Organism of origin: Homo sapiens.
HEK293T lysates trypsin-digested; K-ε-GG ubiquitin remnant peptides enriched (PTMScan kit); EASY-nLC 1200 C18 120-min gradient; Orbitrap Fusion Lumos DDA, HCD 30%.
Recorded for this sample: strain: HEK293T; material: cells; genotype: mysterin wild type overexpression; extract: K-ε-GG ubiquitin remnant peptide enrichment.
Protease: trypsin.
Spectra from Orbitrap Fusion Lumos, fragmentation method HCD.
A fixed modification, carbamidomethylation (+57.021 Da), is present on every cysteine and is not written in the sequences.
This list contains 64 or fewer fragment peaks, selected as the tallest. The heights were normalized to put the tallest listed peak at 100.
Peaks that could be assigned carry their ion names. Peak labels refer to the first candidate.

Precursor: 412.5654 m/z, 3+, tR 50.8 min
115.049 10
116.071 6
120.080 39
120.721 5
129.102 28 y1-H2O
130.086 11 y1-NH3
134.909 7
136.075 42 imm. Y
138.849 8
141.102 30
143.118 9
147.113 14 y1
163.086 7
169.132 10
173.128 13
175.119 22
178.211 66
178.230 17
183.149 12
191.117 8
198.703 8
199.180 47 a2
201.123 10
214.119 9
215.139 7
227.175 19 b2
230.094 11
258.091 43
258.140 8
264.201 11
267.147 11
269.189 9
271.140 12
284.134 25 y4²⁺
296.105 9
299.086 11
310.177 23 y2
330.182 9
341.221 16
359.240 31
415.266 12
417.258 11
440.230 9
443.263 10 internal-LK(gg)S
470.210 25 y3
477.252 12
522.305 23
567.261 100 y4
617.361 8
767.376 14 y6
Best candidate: ILK(gg)SLPCYK (99%)
PTMs: a diglycine remnant of ubiquitin on K3
Chemical formula: C56H94N14O15S
Intensity explained: 39%
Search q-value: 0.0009
Protein match: Sacsin (SACS, Q9NZJ4)
Protein's organism: Homo sapiens
Observed mass: 1234.674 Da
Order not fixed by the main ion series: S4-L5